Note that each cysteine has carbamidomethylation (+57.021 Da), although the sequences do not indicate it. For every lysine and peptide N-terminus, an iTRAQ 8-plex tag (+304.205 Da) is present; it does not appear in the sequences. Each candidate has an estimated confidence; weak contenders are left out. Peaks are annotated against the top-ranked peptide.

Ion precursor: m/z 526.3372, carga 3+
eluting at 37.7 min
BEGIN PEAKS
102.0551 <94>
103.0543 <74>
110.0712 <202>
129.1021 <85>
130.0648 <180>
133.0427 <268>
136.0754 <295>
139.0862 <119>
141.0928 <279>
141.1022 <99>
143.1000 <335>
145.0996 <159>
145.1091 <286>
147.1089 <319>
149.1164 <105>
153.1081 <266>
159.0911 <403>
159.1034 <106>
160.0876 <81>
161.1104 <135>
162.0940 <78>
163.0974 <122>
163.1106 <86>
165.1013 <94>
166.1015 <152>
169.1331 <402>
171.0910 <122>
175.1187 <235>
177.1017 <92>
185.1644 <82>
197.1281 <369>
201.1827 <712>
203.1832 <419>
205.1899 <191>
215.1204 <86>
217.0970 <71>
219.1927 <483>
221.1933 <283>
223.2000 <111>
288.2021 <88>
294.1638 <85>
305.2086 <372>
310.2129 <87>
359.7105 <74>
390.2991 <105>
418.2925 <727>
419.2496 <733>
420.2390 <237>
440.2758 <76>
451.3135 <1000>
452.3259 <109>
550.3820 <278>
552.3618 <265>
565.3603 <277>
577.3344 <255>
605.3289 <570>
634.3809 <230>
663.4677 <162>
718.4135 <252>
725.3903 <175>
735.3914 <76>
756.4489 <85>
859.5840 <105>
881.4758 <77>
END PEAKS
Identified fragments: y1 451.3135, y2 550.3820, y3 663.4677, y5 859.5840, b1 419.2496, b2 605.3289, b3 718.4135, a2 577.3344, W immonium 159.0911, whole tag 305.2086
Best candidate: NWLPVIVK (very high)
Mods: only the fixed ones | Monoisotopic mass: 1575.9962 Da | Share of listed intensity explained: 28% | Source protein: Rho termination factor-like N-terminal domain-containing protein (MAE_42910, B0JSF5) | Residues: 44-51 | Taxon: Microcystis aeruginosa

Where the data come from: Material from Microcystis aeruginosa was analysed. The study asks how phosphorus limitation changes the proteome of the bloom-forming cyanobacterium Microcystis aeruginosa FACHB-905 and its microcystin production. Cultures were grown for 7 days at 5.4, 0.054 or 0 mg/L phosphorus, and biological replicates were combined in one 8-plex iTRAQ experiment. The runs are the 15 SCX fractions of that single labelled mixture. Conditions of this sample: strain: FACHB-905; material: cells; medium: BG-11 with varied phosphorus; time: 7 days; mixed conditions: phosphorus 5.4 mg/L (2 replicates), 0.054 mg/L (3 replicates), 0 mg/L (3 replicates); fraction: SCX fraction 7. The peptides result from digestion with trypsin. Fragmentation by HCD; spectra measured on Q Exactive HF.